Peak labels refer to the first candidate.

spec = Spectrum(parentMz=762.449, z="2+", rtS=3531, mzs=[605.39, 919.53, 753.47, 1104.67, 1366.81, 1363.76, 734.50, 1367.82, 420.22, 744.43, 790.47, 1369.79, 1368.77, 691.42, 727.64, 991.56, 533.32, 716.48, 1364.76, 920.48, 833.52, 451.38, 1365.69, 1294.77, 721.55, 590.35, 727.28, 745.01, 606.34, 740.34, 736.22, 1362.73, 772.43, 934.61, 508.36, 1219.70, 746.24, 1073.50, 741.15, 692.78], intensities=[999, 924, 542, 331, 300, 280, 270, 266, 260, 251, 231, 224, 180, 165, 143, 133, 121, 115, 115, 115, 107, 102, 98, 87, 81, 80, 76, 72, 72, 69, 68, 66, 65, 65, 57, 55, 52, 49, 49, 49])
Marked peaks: 420.22 -> b1+, 451.38 -> y1+, 508.36 -> y2+, 533.32 -> b2+, 590.35 -> b3+, 605.39 -> y3+, 606.34 -> y3+ iso1, 691.42 -> b4+, 716.48 -> y4-H2O+, 734.50 -> y4+, 753.47 -> precursor-H2O++, 772.43 -> b5-H2O+, 790.47 -> b5+, 833.52 -> y5+, 919.53 -> b6+, 920.48 -> b6+ iso1, 934.61 -> y6+, 991.56 -> y7+, 1073.50 -> b8+, 1104.67 -> y8+
Match: [TMTpro]-DLGTVEPGK[TMTpro] [very high]
Mods: a TMTpro tag on the N-terminus and a TMTpro tag on K9 | Calculated monoisotopic mass: 1522.8852 Da | Share of listed intensity explained: 65% | Backbone bonds with an ion: 8 of 8 | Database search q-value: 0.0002 | Protein: TolB protein (KY5_0227c, A0A291Q171) | Residues: 994-1002 | Taxon: Streptomyces formicae | Neutral mass: 1522.883 Da | Order not shown by the fragments: none

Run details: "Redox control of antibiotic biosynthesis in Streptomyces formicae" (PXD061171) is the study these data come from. The sample was taken from Streptomyces formicae. Experimental condition: material: whole-cell biomass; medium: SFM agar; time: 5 days growth. Proteolysis: trypsin. The measurements used Orbitrap Eclipse as the mass spectrometer and CID for fragmentation. Fragment masses are of low resolution, good to about 0.5 m/z.